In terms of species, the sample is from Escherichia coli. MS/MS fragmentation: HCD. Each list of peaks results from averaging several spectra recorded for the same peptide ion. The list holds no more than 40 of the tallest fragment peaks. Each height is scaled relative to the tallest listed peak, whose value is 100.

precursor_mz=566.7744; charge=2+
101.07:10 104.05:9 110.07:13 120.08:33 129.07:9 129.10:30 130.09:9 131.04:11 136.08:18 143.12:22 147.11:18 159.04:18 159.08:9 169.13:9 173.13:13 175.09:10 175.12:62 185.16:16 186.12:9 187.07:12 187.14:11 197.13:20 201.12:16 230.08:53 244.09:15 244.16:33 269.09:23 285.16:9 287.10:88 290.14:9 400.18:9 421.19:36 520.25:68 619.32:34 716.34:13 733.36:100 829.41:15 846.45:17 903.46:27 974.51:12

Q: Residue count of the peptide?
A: Its length is 10 residues.

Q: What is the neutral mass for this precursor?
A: A neutral mass of 1131.534 Da follows from (m/z − 1.00728) × 2.

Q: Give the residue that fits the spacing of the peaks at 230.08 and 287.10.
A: Gap of 57.02 observed, consistent with residue mass 57.02 for glycine (G).

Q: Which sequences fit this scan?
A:
1) (+43.01)-DAGLNVVMDR	confident

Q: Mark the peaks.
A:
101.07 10 AG-CO internal
104.05 9 immonium M
110.07 13 none
120.08 33 none
129.07 9 AG internal
129.10 30 none
130.09 9 none
131.04 11 a1
136.08 18 none
143.12 22 none
147.11 18 none
159.04 18 b1
159.08 9 none
169.13 9 none
173.13 13 none
175.09 10 none
175.12 62 y1
185.16 16 none
186.12 9 none
187.07 12 none
187.14 11 none
197.13 20 none
201.12 16 none
230.08 53 b2
244.09 15 none
244.16 33 none
269.09 23 b3-H2O
285.16 9 GLN internal
287.10 88 b3
290.14 9 y2
400.18 9 b4
421.19 36 y3
520.25 68 y4
619.32 34 y5
716.34 13 y6-NH3
733.36 100 y6
829.41 15 y7-NH3
846.45 17 y7
903.46 27 y8
974.51 12 y9

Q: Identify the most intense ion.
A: m/z 733.36 corresponds to y6, i.e. the last 6 residues (NVVMDR), charge 1+.

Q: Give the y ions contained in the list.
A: y1, y2, y3, y4, y5, y6, y7, y8 and y9.

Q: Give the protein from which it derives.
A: Uncharacterized protein YccU (yccU, P75874), residues 115 to 124.